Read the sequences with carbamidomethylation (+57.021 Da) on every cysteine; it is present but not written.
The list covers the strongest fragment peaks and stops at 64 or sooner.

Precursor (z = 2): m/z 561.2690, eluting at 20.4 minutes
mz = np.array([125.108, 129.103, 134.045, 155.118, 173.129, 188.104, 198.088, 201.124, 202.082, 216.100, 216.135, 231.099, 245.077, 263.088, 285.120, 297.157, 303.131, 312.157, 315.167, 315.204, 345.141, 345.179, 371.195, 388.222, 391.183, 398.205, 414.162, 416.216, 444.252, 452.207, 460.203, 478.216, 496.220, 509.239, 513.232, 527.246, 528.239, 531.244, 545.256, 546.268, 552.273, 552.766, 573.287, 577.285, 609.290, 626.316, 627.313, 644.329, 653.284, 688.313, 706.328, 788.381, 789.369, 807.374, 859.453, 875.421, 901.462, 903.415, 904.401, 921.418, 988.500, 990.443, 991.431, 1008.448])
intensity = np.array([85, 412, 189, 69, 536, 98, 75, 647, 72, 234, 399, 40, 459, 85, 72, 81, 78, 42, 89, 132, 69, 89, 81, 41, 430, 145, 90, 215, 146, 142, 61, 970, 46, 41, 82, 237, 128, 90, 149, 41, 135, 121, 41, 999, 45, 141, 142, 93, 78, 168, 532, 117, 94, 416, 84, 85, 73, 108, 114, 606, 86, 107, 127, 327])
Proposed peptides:
#1 LSNTEVSKED (99%)
Formula: C45H76N12O21
Calculated monoisotopic mass: 1120.5248 Da
Precursor error: -1.2 ppm
Order not shown by the fragments: none
What each peak is:
y1	134.045
a2	173.129
internal NT-CO	188.104
internal NT-H2O	198.088
b2	201.124
internal SN	202.082
internal NT	216.100
internal SK	216.135
internal TE	231.099
y2-H2O	245.077
y2	263.088
internal SNT-H2O	285.120
b3-H2O	297.157
internal SNT	303.131
b3	315.167
internal VSK	315.204
internal NTE	345.141
internal SKE	345.179
a4	388.222
y3	391.183
b4-H2O	398.205
b4	416.216
y8-H2O^2	452.207
y4-H2O	460.203
y4	478.216
y9-NH3^2	496.220
b5-H2O	527.246
b5	545.256
y5	577.285
b6-H2O	626.316
b6	644.329
y6-H2O	688.313
y6	706.328
y7-H2O	789.369
y7	807.374
b8	859.453
y8-H2O	903.415
y8-NH3	904.401
y8	921.418
b9	988.500
y9-H2O	990.443
y9-NH3	991.431
y9	1008.448

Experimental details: Species sampled: Homo sapiens. Fragmentation = HCD.